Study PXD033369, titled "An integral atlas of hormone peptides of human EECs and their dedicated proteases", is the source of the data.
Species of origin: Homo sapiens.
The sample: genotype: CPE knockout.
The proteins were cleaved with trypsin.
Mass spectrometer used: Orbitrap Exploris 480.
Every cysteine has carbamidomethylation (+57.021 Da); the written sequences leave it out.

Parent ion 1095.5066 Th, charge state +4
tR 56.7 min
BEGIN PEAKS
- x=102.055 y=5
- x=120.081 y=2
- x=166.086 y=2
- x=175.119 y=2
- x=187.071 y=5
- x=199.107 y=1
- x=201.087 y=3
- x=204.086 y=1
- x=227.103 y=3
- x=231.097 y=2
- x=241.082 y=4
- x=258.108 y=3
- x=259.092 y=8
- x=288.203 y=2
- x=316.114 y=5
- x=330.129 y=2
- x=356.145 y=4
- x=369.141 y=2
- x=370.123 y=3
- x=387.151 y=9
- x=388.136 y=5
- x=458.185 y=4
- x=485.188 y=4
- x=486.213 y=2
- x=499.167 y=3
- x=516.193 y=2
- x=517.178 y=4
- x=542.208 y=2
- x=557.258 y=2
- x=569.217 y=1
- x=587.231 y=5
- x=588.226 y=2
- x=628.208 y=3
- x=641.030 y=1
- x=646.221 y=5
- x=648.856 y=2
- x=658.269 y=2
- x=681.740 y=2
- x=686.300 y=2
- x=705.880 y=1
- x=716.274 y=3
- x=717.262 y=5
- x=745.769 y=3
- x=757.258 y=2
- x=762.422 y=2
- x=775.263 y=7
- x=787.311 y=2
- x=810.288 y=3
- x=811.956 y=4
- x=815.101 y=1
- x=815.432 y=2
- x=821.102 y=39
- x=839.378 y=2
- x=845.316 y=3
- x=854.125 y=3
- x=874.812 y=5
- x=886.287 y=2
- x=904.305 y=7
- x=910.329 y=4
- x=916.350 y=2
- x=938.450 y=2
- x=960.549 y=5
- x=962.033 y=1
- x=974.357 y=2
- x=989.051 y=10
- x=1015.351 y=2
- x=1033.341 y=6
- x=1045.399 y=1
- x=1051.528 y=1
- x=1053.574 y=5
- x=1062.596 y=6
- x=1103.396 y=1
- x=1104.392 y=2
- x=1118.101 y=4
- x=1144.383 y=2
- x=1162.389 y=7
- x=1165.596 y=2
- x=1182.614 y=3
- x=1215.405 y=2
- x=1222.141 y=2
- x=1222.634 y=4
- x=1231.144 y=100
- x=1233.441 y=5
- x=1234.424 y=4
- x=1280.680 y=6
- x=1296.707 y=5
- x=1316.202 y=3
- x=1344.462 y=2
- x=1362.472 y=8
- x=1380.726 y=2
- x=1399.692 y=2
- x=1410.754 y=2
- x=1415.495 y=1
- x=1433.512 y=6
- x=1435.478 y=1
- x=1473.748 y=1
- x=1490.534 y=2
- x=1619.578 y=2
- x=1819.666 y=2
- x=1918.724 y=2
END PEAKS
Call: EEEEEEEEEAEAGEEAVPEEEGPTVVLNPHPSLGYKEIR (confidence 0.99)
PTMs: none
Calculated monoisotopic mass: 4377.9772 Da
Precursor error: +4.6 ppm
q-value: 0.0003
Organism: Homo sapiens
Neutral mass: 4377.997 Da
Order taken from the database: P23-V25, P29-H30, P31-E37
Labelled peaks:
175.119,y1
288.203,y2
1062.596,y9
1296.707,y11
648.856,y11++
1410.754,y12
705.880,y12++
762.422,y13++
811.956,y14++
960.549,y17++
989.051,y18++
1053.574,y19++
1118.101,y20++
1182.614,y21++
1231.144,y22++
821.102,y22+++
1280.680,y23++
854.125,y23+++
1316.202,y24++
1380.726,y25++
1473.748,y27++
259.092,b2
388.136,b3
517.178,b4
646.221,b5
775.263,b6
904.305,b7
1033.341,b8
1162.389,b9
1233.441,b10
1362.472,b11
1433.512,b12
1490.534,b13
1619.578,b14
1819.666,b16
1918.724,b17
1222.141,y22-H2O++
1222.634,y22-NH3++
241.082,b2-H2O
370.123,b3-H2O
499.167,b4-H2O
628.208,b5-H2O
757.258,b6-H2O
886.287,b7-H2O
1015.351,b8-H2O
1144.383,b9-H2O
1215.405,b10-H2O
1344.462,b11-H2O
1415.495,b12-H2O
102.055,a1
231.097,a2
187.071,GE internal
199.107,PT internal
201.087,EA internal
227.103,PE internal
258.108,EAG internal
316.114,GEE internal
330.129,EEA internal
356.145,PEE internal
387.151,EAGE internal
485.188,PEEE internal
542.208,PEEEG internal